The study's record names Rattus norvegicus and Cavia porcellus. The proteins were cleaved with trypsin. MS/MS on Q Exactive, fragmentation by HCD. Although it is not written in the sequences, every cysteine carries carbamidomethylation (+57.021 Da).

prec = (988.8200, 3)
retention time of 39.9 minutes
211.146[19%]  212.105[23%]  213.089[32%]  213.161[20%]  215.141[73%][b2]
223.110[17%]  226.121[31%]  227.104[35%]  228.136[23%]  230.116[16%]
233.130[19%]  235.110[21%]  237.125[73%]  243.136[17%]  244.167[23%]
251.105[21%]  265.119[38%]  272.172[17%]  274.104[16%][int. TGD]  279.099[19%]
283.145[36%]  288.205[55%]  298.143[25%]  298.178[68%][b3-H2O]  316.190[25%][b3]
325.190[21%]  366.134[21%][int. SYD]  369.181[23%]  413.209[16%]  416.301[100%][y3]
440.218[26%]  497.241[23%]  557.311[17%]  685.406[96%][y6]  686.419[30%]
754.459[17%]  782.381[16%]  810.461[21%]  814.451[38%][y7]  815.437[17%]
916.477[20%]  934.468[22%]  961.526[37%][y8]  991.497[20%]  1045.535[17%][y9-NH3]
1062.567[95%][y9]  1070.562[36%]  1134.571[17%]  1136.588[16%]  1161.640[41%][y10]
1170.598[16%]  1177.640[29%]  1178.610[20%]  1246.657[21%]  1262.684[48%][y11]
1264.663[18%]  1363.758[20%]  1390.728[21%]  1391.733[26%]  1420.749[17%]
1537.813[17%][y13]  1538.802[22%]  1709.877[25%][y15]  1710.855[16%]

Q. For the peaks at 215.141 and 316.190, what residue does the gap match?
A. The gap comes to 101.049. The residue that fits is threonine (T), residue mass 101.048.

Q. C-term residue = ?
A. Lysine, written K.

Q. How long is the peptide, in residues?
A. Residues: 25.

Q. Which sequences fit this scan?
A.
1. TLTYFSYDYTGDFQTVTFEGPDIRK | 0.99

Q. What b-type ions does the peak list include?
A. b2 and b3.